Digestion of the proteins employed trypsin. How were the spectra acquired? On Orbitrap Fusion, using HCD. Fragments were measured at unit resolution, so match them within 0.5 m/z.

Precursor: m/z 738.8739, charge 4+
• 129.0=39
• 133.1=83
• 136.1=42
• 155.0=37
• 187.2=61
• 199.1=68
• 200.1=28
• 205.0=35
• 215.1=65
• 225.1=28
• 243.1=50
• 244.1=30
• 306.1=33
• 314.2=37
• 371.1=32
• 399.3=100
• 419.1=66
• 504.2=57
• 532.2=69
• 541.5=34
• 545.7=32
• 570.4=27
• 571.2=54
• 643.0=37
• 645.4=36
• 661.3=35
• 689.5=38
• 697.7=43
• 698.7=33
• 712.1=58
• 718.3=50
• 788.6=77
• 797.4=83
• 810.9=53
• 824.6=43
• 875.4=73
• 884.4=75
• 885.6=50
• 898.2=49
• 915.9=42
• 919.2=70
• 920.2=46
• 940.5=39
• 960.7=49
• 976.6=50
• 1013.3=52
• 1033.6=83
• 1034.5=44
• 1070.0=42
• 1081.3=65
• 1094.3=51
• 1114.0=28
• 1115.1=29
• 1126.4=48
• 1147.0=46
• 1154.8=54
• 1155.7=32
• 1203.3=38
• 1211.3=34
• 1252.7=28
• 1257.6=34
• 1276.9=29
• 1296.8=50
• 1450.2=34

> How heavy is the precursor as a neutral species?
Neutral mass = 4 × (m/z − 1.00728) = 2951.466 Da.

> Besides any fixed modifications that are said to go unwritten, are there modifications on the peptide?
Yes. Modification(s): oxidation on M4.

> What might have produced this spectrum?
ITGM[Oxidation]LLEIDNSELLHMLESPESLHSK
Assignment confidence: secure

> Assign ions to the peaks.
371.1 = y3 | 571.2 = y5 | 797.4 = y7 | 399.3 = y7²⁺ | 884.4 = y8 | 1013.3 = y9 | 1126.4 = y10 | 1257.6 = y11 | 810.9 = y14²⁺ | 875.4 = y15²⁺ | 919.2 = y16²⁺ | 1033.6 = y18²⁺ | 689.5 = y18³⁺ | 1154.8 = y20²⁺ | 1211.3 = y21²⁺ | 215.1 = b2 | 419.1 = b4 | 532.2 = b5 | 645.4 = b6 | 129.0 = y1-H2O | 187.2 = a2 | 885.6 = y8+i

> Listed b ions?
b2, b4, b5 and b6.

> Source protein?
Embryonic polyadenylate-binding protein A (epabp-a, Q98SP8), residues 578 to 603 (not unique: other genes encoding it, 4).